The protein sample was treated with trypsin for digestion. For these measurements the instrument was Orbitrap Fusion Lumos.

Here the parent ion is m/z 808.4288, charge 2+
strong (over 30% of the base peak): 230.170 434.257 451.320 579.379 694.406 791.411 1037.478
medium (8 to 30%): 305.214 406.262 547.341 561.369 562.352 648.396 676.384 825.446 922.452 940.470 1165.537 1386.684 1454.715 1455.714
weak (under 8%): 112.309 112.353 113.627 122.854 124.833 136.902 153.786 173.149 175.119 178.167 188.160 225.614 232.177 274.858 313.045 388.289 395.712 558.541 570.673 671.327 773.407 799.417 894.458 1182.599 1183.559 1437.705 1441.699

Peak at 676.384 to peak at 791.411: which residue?
The observed gap, 115.027, agrees with the residue mass of aspartate (D), 115.027.

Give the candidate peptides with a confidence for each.
(+304.21)-ELEDMN(+0.98)QK(+304.21)
Match confidence: 99%

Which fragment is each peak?
305.214 is whole tag, 406.262 is a1, 434.257 is b1, 451.320 is y1, 547.341 is b2, 561.369 is y2-H2O, 562.352 is y2-NH3, 579.379 is y2, 648.396 is a3, 676.384 is b3, 694.406 is y3, 773.407 is b4-H2O, 791.411 is b4, 799.417 is p-H2O++, 825.446 is y4, 894.458 is a5, 922.452 is b5, 940.470 is y5, 1037.478 is b6, 1165.537 is b7, 1182.599 is y7

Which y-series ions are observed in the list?
y1, y2, y3, y4, y5 and y7.

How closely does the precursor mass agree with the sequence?
+0.6 ppm, based on a calculated m/z of 808.4283.

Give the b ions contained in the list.
b1, b2, b3, b4, b5, b6 and b7.

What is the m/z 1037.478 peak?
Assignment for m/z 1037.478: b6, i.e. the first 6 residues (ELEDMN), charge 1+.